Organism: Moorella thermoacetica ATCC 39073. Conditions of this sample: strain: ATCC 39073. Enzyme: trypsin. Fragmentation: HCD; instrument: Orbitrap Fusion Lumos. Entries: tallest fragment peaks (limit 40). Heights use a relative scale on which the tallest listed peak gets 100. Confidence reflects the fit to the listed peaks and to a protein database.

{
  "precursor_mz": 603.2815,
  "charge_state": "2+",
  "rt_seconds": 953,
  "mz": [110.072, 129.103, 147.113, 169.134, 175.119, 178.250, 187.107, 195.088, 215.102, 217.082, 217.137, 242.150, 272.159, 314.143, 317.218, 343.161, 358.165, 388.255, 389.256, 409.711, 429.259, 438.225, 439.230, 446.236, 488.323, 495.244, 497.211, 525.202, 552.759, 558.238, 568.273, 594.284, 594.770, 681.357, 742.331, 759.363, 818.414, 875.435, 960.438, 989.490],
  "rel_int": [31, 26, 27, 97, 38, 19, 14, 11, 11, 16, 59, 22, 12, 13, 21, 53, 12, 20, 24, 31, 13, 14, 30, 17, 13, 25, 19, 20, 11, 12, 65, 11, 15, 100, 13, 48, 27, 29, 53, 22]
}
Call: TDNGHLETYR (99%)
Modifications: none; Formula: C50H76N16O19; Mass error: +1.0 ppm; Matched intensity: 45%; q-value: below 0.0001; Taxon: Moorella thermoacetica; Neutral mass: 1204.548 Da; Stretches of unproven order: T8-Y9
Peak identities:
110.072	H immonium
175.119	y1+
195.088	GH internal
217.082	b2+
409.711	y6++
438.225	y7++
439.230	y3+
495.244	y8++
497.211	a5+
525.202	b5+
552.759	y9++
568.273	y4+
594.770	p-NH3++
681.357	y5+
818.414	y6+
875.435	y7+
989.490	y8+